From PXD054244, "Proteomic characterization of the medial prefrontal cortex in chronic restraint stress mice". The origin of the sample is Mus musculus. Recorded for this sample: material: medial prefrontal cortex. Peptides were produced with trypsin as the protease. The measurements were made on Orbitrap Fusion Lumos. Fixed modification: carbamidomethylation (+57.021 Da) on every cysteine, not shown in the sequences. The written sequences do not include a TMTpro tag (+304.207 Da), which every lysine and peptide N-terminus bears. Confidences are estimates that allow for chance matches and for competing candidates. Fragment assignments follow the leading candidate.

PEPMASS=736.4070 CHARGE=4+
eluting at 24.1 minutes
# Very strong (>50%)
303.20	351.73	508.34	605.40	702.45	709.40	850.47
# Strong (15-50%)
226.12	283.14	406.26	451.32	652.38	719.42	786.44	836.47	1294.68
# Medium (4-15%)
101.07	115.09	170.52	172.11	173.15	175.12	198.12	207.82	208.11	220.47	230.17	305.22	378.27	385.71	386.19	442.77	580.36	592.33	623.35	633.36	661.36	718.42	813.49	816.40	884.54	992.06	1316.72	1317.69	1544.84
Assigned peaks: 451.32 y1, 508.34 y2, 605.40 y3, 303.20 y3^2, 702.45 y4, 351.73 y4^2, 406.26 b1, 442.77 b5^2, 652.38 b9^2, 709.40 b11^2, 786.44 b13^2, 850.47 b14^2, 378.27 a1, 198.12 internal PQ-CO, 226.12 internal PQ, 283.14 internal PQG, 101.07 imm(Q), 305.22 whole tag
Best candidate: TPPQRPPPQGGPGQPQGMQPPGK (confidence 90%)
Mods: only the fixed ones
Formula: C117[13C]14H210N34[15N]4O36S
Intensity explained: 71%
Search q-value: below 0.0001
Protein: Synapsin-2 (Syn2, Q64332)
Position in protein: 449-471
Taxon: Mus musculus
Neutral mass: 2941.599 Da